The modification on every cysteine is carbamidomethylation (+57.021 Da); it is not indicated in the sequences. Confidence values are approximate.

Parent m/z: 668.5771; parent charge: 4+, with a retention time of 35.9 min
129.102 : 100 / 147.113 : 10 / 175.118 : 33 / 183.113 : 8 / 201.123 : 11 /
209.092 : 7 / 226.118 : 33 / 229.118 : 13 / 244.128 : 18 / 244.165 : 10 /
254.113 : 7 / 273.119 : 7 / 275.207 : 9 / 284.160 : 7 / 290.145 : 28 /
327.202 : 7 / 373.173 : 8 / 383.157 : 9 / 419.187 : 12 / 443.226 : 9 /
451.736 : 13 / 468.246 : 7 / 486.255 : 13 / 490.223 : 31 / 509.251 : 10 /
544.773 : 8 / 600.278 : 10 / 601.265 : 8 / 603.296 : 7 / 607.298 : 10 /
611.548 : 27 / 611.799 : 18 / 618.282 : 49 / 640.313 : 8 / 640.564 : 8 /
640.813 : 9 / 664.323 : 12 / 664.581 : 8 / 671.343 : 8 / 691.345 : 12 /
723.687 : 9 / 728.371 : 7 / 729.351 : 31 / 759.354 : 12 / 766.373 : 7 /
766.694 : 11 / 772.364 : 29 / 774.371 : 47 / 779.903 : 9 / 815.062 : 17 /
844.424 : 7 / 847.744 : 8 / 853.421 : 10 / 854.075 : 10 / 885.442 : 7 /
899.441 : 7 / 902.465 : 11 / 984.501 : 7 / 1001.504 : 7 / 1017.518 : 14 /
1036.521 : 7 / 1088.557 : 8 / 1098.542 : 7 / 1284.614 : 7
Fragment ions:
175.118	y1
509.251	y8^2
544.773	y9^2
691.345	y18^3
729.351	y19^3
772.364	y20^3
815.062	y21^3
611.548	y21^4
229.118	b2
486.255	b4
671.343	b6
899.441	b8
600.278	y10-18^2
468.246	b4-18
201.123	a2
664.323	prec-17^4
373.173	internal DKE
443.226	internal KENA
611.799	y21^4+i
ID: LDKENALDRAEQAEAEQKQAEER (confidence 0.90)
Modified residues: none | Explained intensity: 31% | Backbone bonds with an ion: 9 of 22 | From protein: Tropomyosin alpha-3 chain (TPM3, P06753) | Residues: 14-36 | Order not shown by the fragments: L1-D2, L7-D8, R9-E14, E16-E22

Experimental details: Sample source (organism): Homo sapiens. Sample conditions: clinical group: histologically normal; time: fetal; material: gut; extract: basic reversed-phase peptide fractionation; method: basic reversed-phase fractionation, LTQ Orbitrap Elite; fraction: 07. The digesting enzyme was trypsin. Fragmentation method: HCD.